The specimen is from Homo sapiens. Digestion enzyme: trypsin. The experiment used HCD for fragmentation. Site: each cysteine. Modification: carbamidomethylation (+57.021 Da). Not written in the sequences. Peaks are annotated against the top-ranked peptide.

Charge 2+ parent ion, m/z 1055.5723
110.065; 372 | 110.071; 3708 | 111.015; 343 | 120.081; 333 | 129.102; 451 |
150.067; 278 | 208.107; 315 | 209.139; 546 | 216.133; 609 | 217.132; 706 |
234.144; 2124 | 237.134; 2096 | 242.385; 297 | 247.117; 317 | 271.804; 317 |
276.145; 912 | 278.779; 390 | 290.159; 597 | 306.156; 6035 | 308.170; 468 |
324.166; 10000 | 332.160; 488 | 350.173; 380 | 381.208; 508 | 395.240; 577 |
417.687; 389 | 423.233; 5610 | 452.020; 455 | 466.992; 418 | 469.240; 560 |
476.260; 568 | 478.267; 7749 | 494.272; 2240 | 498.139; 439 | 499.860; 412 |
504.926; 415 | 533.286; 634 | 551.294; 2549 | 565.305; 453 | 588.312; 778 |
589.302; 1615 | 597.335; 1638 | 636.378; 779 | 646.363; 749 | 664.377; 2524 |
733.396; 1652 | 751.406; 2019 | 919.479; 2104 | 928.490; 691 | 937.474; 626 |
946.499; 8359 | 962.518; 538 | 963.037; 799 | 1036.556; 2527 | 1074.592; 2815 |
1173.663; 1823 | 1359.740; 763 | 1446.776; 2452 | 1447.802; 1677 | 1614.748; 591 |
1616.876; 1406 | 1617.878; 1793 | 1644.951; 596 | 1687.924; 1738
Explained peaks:
| m/z | ion |
|---|---|
| 234.144 | y2 +SK |
| 381.208 | y3 +F |
| 478.267 | y4 +P |
| 946.499 | y9 |
| 1074.592 | y10 +K |
| 1173.663 | y11 +V |
| 1359.740 | y12 +W |
| 1446.776 | y13 +S |
| 1616.876 | y15 +GL |
| 1687.924 | y16 +A |
| 962.518 | y18^2 +HV |
| 324.166 | b3 +SVH |
| 423.233 | b4 +V |
| 494.272 | b5 +A |
| 551.294 | b6 +G |
| 664.377 | b7 +L |
| 751.406 | b8 +S |
| 1036.556 | b10 +WV |
| 129.102 | y1-H2O |
| 216.133 | y2-H2O |
| 588.312 | y5-H2O |
| 589.302 | y5-NH3 |
| 928.490 | y9-H2O |
| 306.156 | b3-H2O |
| 476.260 | b5-H2O |
| 533.286 | b6-H2O |
| 646.363 | b7-H2O |
| 733.396 | b8-H2O |
| 919.479 | b9-H2O |
| 395.240 | a4 |
| 636.378 | a7 |
| 209.139 | int(VH-CO) |
| 237.134 | int(VH) |
| 308.170 | int(HVA) |
| 332.160 | int(PFS) |
| 469.240 | int(PGSVQ) |
| 110.071 | immonium H |
| 120.081 | immonium F |
| 1617.878 | y15 iso1 |
Top candidate: SVHVAGLSWVKPGSVQPFSK
Certainty: confident, 99%
Close rivals: nothing close
PTMs: none; Chemical formula: C98H152N26O26; Mass error: -3.3 ppm; Explained intensity: 86%; Cleavages seen: 13 of 19; Precursor neutral mass: 2109.130 Da; Order taken from the database: S1-V2, P12-Q16, S19-K20